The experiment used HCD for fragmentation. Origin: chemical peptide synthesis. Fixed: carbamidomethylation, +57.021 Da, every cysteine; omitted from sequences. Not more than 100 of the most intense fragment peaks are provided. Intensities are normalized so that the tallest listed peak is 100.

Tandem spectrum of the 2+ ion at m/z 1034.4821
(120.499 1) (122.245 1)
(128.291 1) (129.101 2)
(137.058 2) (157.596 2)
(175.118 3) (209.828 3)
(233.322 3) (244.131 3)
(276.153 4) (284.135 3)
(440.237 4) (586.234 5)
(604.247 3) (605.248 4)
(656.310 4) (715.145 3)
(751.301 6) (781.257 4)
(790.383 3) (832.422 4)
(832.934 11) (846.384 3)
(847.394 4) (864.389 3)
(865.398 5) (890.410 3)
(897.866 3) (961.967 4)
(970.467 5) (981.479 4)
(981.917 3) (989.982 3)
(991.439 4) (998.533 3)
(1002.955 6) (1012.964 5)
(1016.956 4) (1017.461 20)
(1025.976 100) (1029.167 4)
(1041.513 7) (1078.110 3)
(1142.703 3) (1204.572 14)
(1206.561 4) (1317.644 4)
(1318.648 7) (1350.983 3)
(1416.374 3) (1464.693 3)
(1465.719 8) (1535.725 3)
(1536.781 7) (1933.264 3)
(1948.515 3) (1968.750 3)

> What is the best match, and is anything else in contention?
ECDKAFIYGSQLSEHQR [0.99]

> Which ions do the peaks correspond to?
ion	m/z
y1	175.118
y3	440.237
b5-18	586.234
b5	604.247
y5	656.310
b6	751.301
y14(2+)	832.422
b7-18	846.384
b7	864.389
precursor-17(2+)	1025.976
y9	1041.513
y10	1204.572
y11	1317.644

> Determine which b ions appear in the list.
b5, b6 and b7.

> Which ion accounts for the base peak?
You are looking at precursor-17(2+) at m/z 1025.976, which corresponds to the whole peptide after loss of ammonia.

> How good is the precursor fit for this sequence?
Calculated m/z: 1034.4813; error: +0.8 ppm.

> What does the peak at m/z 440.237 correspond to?
The signal at m/z 440.237 corresponds to y3, namely the last 3 residues (HQR), charge 1+.